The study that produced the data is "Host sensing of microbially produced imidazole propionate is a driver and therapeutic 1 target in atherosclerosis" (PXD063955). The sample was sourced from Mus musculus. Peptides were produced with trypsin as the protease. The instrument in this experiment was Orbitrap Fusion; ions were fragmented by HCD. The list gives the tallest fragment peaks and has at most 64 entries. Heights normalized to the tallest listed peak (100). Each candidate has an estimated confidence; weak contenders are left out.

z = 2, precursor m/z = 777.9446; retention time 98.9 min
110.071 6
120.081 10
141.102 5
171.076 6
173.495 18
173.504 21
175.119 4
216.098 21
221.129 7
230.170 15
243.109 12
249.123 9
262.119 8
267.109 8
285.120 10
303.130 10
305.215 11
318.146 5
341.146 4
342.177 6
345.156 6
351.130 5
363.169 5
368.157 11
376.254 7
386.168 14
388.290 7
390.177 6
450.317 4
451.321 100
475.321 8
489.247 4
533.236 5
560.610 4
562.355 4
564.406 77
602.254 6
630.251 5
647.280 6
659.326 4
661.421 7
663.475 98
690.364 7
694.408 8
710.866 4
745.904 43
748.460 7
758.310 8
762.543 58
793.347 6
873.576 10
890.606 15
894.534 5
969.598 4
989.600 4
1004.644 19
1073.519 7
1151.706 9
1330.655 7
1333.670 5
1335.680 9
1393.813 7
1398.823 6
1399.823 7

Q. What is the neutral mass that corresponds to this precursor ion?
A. 1553.875 Da, from (m/z − 1.00728) × 2.

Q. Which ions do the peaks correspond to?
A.
| m/z | ion |
|---|---|
| 451.321 | y1 +K[TMTpro] |
| 564.406 | y2 +L |
| 663.475 | y3 +V |
| 762.543 | y4 +V |
| 890.606 | y5 +Q |
| 1004.644 | y6 +N |
| 1151.706 | y7 +F |
| 216.098 | b2 +TN |
| 303.130 | b3 +S |
| 793.347 | b7 |
| 873.576 | y5-NH3 |
| 285.120 | b3-H2O |
| 386.168 | b4-H2O |
| 533.236 | b5-H2O |
| 647.280 | b6-H2O |
| 221.129 | int TF-CO |
| 243.109 | int NQ |
| 249.123 | int TF |
| 262.119 | int FN |
| 342.177 | int NQV |
| 345.156 | int TFN-H2O |
| 363.169 | int TFN |
| 390.177 | int FNQ |
| 489.247 | int FNQV |
| 120.081 | Imm-F |
| 305.215 | tag ion |

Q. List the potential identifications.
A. TNSTFNQVVLK[TMTpro]
Match confidence: near certain

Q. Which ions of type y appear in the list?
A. y1, y2, y3, y4, y5, y6 and y7.

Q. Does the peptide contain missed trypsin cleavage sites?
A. None were missed.

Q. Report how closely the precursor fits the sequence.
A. By calculation the m/z is 777.9442, which means an error of +0.5 ppm.

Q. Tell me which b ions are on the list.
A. b2, b3 and b7.